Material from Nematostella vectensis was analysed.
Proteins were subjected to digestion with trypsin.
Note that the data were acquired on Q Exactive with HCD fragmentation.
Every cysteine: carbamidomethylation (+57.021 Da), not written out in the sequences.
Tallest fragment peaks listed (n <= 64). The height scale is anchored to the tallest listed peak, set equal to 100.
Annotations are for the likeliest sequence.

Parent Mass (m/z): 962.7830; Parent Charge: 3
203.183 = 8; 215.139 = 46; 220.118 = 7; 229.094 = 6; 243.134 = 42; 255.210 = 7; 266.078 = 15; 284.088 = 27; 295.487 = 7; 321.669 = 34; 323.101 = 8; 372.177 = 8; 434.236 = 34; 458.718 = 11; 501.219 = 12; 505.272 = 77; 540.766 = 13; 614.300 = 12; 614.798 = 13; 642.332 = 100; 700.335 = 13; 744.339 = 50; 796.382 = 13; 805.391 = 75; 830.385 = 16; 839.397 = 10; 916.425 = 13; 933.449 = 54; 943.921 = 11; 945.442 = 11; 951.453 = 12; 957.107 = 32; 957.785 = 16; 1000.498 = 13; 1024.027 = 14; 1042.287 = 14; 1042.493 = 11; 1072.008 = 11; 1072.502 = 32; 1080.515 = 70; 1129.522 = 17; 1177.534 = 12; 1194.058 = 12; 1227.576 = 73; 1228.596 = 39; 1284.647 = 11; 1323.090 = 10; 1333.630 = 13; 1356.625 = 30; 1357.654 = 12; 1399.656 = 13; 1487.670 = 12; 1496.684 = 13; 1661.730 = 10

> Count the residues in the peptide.
24 residues in total.

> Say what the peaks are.
434.24 -> y4, 505.27 -> y5, 642.33 -> y6, 321.67 -> y6++, 805.39 -> y7, 933.45 -> y8, 1080.52 -> y9, 540.77 -> y9++, 1227.58 -> y10, 614.30 -> y10++, 1356.63 -> y11, 1487.67 -> y12, 943.92 -> y16++, 1072.01 -> y18++, 1129.52 -> y19++, 243.13 -> b2, 372.18 -> b3, 501.22 -> b4, 744.34 -> b6, 1000.50 -> b8, 1284.65 -> b11, 1399.66 -> b12, 700.34 -> b12++, 830.39 -> b14++, 916.43 -> y8-NH3, 458.72 -> y8-NH3++, 215.14 -> a2, 957.11 -> parent-NH3+++, 614.80 -> y10++ isotope

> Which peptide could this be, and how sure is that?
LEEEKDKQGNLDMEFFQYHASTAR [very strong]

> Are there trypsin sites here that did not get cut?
Number missed: 2, directly after K5 and K7.

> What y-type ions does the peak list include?
y4, y5, y6, y7, y8, y9, y10, y11, y12, y16, y18 and y19.

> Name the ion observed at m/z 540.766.
Peak at m/z 540.766, assigned y9++: the last 9 residues (FQYHASTAR), charge 2+.

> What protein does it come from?
Uncharacterized protein (NEMVEDRAFT_v1g243450, A7S7W7), residues 411 to 434.